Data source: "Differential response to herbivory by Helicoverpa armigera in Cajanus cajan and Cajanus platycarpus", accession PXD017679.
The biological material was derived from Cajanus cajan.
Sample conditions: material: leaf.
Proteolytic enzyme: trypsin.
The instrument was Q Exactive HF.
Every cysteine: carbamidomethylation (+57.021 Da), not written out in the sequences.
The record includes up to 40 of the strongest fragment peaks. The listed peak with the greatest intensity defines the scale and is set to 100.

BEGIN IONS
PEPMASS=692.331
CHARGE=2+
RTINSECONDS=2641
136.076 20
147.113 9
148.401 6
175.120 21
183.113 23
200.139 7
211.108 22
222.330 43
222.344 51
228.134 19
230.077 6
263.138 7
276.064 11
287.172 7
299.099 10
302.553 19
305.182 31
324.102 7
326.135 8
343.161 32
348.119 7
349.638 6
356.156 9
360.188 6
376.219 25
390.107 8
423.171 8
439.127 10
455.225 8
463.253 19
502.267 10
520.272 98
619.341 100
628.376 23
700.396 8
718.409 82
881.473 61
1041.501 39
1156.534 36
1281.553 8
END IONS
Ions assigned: 147.113 is y1 +K, 305.182 is y3 +GT, 376.219 is y4 +A, 463.253 is y5 +S, 520.272 is y6 +G, 619.341 is y7 +V, 718.409 is y8 +V, 881.473 is y9 +Y, 1041.501 is y10 +C, 1156.534 is y11 +D, 228.134 is b2 +LN, 343.161 is b3 +D, 287.172 is y3-H2O, 502.267 is y6-H2O, 700.396 is y8-H2O, 211.108 is b2-NH3, 326.135 is b3-NH3, 200.139 is a2, 230.077 is ND internal, 263.138 is YV internal, 276.064 is DC internal, 324.102 is CY internal, 390.107 is NDC internal, 423.171 is CYV internal, 439.127 is DCY internal, 136.076 is imm. Y
Suggested sequence: LNDCYVVGSAGTK [very strong, 99%]
Formula: C58H94N16O21S; Matched intensity: 74%; Bond coverage: 10 of 12; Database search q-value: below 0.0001; Protein: NADP-dependent oxidoreductase P2 (KK1_044241, A0A151QWL9); Location: 176-188